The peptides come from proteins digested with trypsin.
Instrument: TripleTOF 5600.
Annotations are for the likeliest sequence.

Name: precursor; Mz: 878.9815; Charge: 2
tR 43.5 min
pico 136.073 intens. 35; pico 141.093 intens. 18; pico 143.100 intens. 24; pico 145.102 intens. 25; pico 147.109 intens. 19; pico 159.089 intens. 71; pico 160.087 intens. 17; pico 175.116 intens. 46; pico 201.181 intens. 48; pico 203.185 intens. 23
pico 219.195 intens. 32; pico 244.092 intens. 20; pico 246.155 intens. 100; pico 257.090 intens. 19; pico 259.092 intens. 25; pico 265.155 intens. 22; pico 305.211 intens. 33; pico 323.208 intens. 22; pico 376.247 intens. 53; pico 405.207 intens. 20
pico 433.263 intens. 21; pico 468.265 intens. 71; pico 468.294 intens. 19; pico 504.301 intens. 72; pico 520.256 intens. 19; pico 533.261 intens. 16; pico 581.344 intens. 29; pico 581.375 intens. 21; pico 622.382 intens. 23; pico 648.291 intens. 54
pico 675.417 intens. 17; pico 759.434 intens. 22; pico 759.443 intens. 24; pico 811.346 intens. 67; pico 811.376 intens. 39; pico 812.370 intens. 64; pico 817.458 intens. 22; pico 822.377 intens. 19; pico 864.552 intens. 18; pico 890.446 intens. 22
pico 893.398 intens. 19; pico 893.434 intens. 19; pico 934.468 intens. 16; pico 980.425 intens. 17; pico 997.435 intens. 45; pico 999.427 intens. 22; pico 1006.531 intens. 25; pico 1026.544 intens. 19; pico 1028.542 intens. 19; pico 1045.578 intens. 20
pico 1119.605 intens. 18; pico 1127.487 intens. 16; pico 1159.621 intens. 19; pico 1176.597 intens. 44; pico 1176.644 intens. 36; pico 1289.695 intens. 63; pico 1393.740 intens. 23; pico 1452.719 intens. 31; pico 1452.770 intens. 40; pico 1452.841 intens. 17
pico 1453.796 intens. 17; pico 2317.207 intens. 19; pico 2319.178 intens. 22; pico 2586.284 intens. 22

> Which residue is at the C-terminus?
R (arginine).

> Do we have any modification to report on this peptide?
Yes, the following: an iTRAQ 8-plex tag on the N-terminus.

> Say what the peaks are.
y1 175.116, y2 246.155, y5 533.261, y8 822.377, y9 893.398, y11 1119.605, y12 1176.597, y13 1289.695, b5 864.552, Imm-Y 136.073, intact tag 305.211

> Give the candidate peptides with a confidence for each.
(itraq8)-YLGLLATGMTADAR
Match confidence: 99%

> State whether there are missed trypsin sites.
None.